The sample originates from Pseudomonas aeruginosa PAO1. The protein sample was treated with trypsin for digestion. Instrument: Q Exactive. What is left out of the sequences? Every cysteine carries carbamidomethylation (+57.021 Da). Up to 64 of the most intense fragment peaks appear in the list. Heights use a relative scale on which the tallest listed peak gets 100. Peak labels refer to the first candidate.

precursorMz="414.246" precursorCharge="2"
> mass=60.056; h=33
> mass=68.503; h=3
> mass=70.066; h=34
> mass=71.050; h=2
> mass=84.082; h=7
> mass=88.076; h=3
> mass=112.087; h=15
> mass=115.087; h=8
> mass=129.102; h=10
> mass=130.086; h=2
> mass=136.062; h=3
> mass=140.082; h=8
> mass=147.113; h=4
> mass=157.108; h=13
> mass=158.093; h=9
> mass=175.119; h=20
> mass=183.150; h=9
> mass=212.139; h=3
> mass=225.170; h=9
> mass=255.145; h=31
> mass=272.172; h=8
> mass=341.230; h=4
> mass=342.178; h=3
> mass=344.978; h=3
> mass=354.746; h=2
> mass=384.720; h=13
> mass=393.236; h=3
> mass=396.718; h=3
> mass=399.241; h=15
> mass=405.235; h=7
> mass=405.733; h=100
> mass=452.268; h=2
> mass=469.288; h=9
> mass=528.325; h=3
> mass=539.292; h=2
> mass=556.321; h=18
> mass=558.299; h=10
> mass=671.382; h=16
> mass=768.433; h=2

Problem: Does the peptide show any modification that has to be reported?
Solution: No modifications to list.

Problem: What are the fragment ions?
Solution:
* 175.119 = y1
* 272.172 = y2
* 558.299 = y5
* 671.382 = y6
* 341.230 = b3
* 469.288 = b4
* 556.321 = b5
* 157.108 = y1-H2O
* 158.093 = y1-NH3
* 255.145 = y2-NH3
* 342.178 = y3-NH3
* 539.292 = b5-NH3
* 528.325 = a5
* 405.733 = precursor-NH3++
* 70.066 = Imm-P
* 112.087 = Imm-R-NH3

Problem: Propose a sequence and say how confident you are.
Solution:
#1 RLAQSPR	0.99

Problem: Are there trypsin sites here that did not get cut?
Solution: 1, after R1.

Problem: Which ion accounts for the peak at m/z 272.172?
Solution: mz=272.172; ion=y2; description=the last 2 residues (PR), charge 1+

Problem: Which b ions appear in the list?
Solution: b3, b4 and b5.